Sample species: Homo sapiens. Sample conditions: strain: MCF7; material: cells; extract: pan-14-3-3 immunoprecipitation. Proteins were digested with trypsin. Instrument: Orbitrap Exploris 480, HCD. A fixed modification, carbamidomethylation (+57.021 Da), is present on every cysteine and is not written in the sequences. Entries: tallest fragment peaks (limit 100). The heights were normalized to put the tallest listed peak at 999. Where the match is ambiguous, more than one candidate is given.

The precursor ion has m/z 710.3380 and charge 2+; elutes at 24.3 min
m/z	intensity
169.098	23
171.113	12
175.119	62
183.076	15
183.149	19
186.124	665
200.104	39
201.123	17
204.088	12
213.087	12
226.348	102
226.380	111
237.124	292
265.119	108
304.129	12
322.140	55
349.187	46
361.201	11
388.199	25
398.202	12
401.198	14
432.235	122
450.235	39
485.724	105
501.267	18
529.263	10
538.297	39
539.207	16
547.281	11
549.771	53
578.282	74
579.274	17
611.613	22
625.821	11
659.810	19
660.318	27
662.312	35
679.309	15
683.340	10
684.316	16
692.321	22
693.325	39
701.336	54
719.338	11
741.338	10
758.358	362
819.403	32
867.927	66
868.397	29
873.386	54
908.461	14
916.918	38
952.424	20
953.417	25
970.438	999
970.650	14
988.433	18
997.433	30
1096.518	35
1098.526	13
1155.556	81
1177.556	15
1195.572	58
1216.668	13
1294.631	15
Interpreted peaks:
ion	m/z
y1	175.119
internal GK	186.124
internal PD	213.087
a2	237.124
b2	265.119
b3-H2O	304.129
b3	322.140
internal YGK	349.187
y2	361.201
internal GKPD	398.202
y3	432.235
b4	450.235
y9 2+	485.724
internal PDGPGD	539.207
b5	547.281
y10 2+	549.771
y11 2+	578.282
y12 2+	659.810
b6	662.312
y6-NH3	684.316
y6	701.336
b7	719.338
y7-NH3	741.338
y7	758.358
y8	873.386
y9-H2O	952.424
y9-NH3	953.417
y9	970.438
b10	988.433
y10	1098.526
y11	1155.556
Putative peptide: TYGKPDGPGDAWR
Assignment confidence: 0.99
Other contenders: none found
Mods: none
Monoisotopic mass: 1418.6579 Da
Precursor error: +2.5 ppm
Bond coverage: 10 of 12
Source protein: Kinesin-like protein KIF1C (KIF1C, O43896)
Taxon: Homo sapiens